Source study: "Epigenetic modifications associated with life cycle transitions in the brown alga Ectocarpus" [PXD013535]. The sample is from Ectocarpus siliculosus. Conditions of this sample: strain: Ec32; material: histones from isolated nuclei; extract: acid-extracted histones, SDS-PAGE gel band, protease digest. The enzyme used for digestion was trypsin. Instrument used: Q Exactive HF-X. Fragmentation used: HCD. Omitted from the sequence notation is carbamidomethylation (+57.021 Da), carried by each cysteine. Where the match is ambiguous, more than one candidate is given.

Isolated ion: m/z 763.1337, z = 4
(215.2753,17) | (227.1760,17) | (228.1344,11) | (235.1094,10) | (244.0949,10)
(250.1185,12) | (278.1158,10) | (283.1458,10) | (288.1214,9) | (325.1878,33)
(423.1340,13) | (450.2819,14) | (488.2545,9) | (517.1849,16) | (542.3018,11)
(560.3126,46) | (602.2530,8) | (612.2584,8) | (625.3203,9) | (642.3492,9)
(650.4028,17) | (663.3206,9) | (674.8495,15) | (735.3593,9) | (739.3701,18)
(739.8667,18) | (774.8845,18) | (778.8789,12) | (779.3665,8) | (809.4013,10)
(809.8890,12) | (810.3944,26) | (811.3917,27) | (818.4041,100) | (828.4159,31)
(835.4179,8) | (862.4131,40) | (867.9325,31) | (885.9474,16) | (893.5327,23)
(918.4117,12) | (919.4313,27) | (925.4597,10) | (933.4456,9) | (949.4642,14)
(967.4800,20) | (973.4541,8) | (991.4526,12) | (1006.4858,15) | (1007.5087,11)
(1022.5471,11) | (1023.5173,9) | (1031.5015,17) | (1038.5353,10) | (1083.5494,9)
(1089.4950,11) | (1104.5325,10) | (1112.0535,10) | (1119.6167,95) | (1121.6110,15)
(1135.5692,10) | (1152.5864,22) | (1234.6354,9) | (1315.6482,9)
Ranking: {"ILTANEGEPLNYVSAENDPEGSVSIFKR": "firm, 99%"}
PTMs: none
Formula: C133H209N35O47
Precursor error: +0.6 ppm
Share of listed intensity explained: 66%
Bonds covered: 17 of 27
Protein's organism: Ectocarpus siliculosus
Precursor neutral mass: 3048.506 Da
Interpreted peaks:
818.4041 y15^2+
1119.6167 y10
560.3126 y10^2+
325.1878 int. PLN
828.4159 b8
867.9325 y16^2+
811.3917 b8-NH3
810.3944 b8-H2O
893.5327 y8
1152.5864 b11
739.8667 y13^2+ M+1
739.3701 y13^2+
774.8845 y14^2+
650.4028 y5
227.1760 b2
1006.4858 y18^2+
674.8495 y12^2+
450.2819 y3
949.4642 y17^2+
809.8890 y15-NH3^2+
250.1185 int. NY-CO
228.1344 int. LN
1022.5471 y9
1135.5692 b11-NH3
244.0949 int. NE
1038.5353 b10
278.1158 int. NY
809.4013 y15-H2O^2+
925.4597 b9
288.1214 int. SAE
625.3203 b6-NH3
1234.6354 y11
642.3492 b6
1315.6482 b12